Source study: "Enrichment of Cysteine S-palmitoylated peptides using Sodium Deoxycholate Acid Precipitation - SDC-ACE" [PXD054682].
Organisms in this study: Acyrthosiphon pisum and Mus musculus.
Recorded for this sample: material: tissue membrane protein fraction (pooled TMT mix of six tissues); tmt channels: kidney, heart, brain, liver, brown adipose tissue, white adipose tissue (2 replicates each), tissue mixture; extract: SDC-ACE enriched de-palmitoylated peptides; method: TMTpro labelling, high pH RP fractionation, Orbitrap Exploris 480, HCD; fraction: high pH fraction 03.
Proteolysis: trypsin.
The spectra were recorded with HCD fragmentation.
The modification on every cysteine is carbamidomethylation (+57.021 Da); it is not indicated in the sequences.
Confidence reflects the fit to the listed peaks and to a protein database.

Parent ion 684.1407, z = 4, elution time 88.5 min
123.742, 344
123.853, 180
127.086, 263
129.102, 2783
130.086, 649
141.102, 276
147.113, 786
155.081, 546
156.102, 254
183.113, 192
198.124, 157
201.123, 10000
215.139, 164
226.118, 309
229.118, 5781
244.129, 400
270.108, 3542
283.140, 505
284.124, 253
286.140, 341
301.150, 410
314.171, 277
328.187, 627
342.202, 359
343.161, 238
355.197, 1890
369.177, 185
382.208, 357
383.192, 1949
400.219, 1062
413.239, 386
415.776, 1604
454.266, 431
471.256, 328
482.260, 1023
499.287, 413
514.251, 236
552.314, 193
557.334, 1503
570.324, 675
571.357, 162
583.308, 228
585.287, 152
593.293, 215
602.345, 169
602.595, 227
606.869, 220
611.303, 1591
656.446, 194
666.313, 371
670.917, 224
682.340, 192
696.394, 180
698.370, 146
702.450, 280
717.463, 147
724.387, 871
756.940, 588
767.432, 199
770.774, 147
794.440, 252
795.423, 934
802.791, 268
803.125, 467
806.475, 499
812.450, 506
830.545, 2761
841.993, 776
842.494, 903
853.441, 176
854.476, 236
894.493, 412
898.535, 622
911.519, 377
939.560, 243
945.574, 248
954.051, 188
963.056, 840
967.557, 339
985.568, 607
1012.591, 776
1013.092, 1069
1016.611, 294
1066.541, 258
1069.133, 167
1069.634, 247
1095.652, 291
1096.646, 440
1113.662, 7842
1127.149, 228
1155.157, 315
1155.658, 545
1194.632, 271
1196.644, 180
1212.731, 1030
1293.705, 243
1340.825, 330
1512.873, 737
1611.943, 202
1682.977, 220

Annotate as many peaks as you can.
- y1 +K, 147.113
- y6, 717.463
- y7 +I, 830.545
- y7++, 415.776
- y8 +D, 945.574
- y9 +A, 1016.611
- y10 +P, 1113.662
- y10++, 557.334
- y11 +V, 1212.731
- y11++, 606.869
- y12 +K, 1340.825
- y12++, 670.917
- y14 +GD, 1512.873
- y14++, 756.940
- y15 +V, 1611.943
- y15++, 806.475
- y16 +A, 1682.977
- y16++, 841.993
- y17++ +I, 898.535
- y18++ +E, 963.056
- y19++ +V, 1012.591
- y20++ +I, 1069.133
- y22++ +GD, 1155.157
- y23+++ +P, 802.791
- y23++++, 602.345
- b2 +DI, 229.118
- b3 +V, 328.187
- b5 +PG, 482.260
- y1-H2O, 129.102
- y1-NH3, 130.086
- y10-H2O, 1095.652
- y18-H2O++, 954.051
- a2, 201.123
- a5, 454.266
- internal-PG-CO, 127.086
- internal-PG, 155.081
- internal-LT, 215.139
- internal-DK, 244.129
- internal-PGD, 270.108
- internal-PAD, 284.124
- internal-GDI, 286.140
- internal-GDK, 301.150
- internal-EIA, 314.171
- internal-IVE, 342.202
- internal-AVGD, 343.161
- internal-VPGD, 369.177
- internal-PGDI, 383.192
- internal-VGDK, 400.219
- internal-VEIA, 413.239
- internal-PGDIVE, 611.303
- y23++++ isotope, 602.595
- y23+++ isotope, 803.125
- y16++ isotope, 842.494
- y19++ isotope, 1013.092
- y20++ isotope, 1069.634
- y22++ isotope, 1155.658

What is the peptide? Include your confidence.
1. DIVPGDIVEIAVGDKVPADIRLTSIK, probability 0.99